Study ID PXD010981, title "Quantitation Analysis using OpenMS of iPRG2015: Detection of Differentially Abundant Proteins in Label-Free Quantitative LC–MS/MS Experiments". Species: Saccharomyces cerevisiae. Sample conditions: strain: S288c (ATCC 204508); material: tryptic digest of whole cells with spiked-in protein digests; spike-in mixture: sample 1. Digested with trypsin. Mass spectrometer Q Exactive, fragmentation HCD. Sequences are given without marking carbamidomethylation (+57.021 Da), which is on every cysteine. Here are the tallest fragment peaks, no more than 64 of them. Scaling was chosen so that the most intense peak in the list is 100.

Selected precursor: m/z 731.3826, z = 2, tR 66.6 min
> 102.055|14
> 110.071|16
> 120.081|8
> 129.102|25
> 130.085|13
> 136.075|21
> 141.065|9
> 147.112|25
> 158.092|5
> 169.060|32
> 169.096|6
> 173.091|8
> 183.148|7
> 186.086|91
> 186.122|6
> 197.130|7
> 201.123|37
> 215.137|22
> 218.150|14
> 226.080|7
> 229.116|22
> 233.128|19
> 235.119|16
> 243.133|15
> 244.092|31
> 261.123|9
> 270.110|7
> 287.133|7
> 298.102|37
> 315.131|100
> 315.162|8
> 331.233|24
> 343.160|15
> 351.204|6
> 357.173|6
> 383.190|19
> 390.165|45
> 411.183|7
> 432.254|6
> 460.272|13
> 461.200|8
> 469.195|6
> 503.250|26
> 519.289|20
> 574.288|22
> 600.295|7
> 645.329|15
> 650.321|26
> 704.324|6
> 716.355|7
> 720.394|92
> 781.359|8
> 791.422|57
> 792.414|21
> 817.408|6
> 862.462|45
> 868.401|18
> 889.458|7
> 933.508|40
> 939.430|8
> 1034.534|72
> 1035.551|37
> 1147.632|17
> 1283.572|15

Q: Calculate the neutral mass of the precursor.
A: Neutral mass: 1460.751 Da; formula: (m/z − 1.00728) × 2.

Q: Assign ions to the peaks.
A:
147.11	y1 +K
218.15	y2 +A
331.23	y3 +L
460.27	y4 +E
720.39	y6 +PY
791.42	y7 +A
862.46	y8 +A
933.51	y9 +A
1034.53	y10 +T
1147.63	y11 +L
186.09	b2 +AN
315.13	b3 +E
600.30	b6 +LTA
129.10	y1-H2O
130.09	y1-NH3
201.12	y2-NH3
169.06	b2-NH3
298.10	b3-NH3
411.18	b4-NH3
158.09	a2
287.13	a3
169.10	internal AP
173.09	internal TA
215.14	internal LT
226.08	internal NE-H2O
233.13	internal PY-CO
243.13	internal EL
244.09	internal NE
261.12	internal PY
315.16	internal TAAA
357.17	internal NEL
390.17	internal PYE
461.20	internal APYE
503.25	internal PYEL
574.29	internal PYELA
102.06	Imm-E
136.08	Imm-Y

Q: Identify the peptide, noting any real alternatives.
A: ANELTAAAPYELAK
Confidence: 0.99

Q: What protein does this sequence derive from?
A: Chitin synthase regulator SKT5 (SKT5, P34226), residues 381 to 394.

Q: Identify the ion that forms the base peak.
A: Assignment for m/z 315.131: b3, i.e. the first 3 residues (ANE), charge 1+.

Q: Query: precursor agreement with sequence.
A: Expected m/z 731.3828; deviation -0.3 ppm.

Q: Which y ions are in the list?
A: y1, y2, y3, y4, y6, y7, y8, y9, y10 and y11.